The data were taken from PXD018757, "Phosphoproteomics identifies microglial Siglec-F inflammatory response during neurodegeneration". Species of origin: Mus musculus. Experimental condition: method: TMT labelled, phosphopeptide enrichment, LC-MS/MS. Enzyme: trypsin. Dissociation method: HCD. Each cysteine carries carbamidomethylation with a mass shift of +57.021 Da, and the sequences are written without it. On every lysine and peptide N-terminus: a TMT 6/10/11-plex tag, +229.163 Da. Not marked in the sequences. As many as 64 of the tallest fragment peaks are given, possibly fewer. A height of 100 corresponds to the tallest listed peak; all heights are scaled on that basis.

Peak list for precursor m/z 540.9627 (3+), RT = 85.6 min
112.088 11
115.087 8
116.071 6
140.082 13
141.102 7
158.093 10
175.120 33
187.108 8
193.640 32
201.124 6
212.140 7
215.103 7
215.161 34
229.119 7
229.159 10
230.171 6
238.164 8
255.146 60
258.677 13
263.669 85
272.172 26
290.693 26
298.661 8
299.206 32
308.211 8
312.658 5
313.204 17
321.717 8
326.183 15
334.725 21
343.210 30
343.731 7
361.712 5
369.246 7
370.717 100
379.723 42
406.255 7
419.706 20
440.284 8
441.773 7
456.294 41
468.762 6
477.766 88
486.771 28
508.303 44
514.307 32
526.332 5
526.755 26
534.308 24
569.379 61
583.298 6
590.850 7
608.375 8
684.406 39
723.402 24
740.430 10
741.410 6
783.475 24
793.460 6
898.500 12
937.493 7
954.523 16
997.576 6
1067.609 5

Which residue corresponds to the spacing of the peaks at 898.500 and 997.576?
The spacing comes out at 99.076. That corresponds to valine (V), residue mass 99.068.

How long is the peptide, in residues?
The peptide has 12 residues.

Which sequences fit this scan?
RAS(+79.97)VDVDLLAPR, 0.99

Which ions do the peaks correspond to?
mz,ion
112.088,immonium R-NH3
158.093,y1-NH3
175.120,y1
187.108,int VD-CO
193.640,b1++
201.124,int DL-CO
215.103,int VD
229.119,int DL
229.159,b2++
230.171,intact tag
255.146,y2-NH3
263.669,b3-H3PO4++
272.172,y2
312.658,b3++
313.204,b4-H3PO4++
326.183,y3-NH3
343.210,y3
370.717,b5-H3PO4++
419.706,b5++
440.284,b2-NH3
456.294,y4
477.766,b7-H3PO4++
508.303,parent-H3PO4+++
526.332,b3-H3PO4
526.755,b7++
534.308,b8-H3PO4++
569.379,y5
583.298,b8++
590.850,b9-H3PO4++
684.406,y6
740.430,b5-H3PO4
783.475,y7
898.500,y8
954.523,b7-H3PO4
997.576,y9
1067.609,b8-H3PO4